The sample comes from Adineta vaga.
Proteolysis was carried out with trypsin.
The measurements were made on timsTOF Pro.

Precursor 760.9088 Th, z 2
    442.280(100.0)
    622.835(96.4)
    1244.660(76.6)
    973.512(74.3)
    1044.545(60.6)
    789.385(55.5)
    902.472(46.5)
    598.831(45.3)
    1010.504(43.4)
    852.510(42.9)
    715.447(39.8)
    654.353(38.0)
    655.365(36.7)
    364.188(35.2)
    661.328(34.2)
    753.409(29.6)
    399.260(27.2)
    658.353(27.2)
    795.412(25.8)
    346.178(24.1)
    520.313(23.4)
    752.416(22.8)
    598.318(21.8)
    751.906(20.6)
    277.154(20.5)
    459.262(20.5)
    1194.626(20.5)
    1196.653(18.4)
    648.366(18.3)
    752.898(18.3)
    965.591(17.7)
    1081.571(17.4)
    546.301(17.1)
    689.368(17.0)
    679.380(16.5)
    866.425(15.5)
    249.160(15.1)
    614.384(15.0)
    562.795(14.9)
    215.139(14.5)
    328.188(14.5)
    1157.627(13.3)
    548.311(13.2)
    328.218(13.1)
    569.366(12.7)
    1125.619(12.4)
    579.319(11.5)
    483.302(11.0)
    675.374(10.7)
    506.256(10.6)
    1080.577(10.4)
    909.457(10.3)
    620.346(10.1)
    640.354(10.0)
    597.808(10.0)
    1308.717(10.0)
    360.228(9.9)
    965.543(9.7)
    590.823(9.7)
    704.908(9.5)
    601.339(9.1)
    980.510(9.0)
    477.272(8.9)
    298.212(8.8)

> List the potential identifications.
YISLAALQDRNEK
Posterior probability: 0.99
Alternatives: none close

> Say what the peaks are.
a2	249.160
b2	277.154
b3-H2O	346.178
b3	364.188
b4-H2O	459.262
b4	477.272
a5	520.313
y4	546.301
b5	548.311
y10++	579.319
b6-H2O	601.339
y11++	622.835
y5	661.328
y12++	679.380
precursor-H2O++	751.906
y6	789.385
y7	902.472
y8	973.512
y9	1044.545
y10	1157.627
y11	1244.660

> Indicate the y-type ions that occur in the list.
y4, y5, y6, y7, y8, y9, y10, y11 and y12.

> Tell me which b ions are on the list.
b2, b3, b4 and b5.

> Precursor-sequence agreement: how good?
Against the calculated m/z of 760.9070, the error is +2.4 ppm.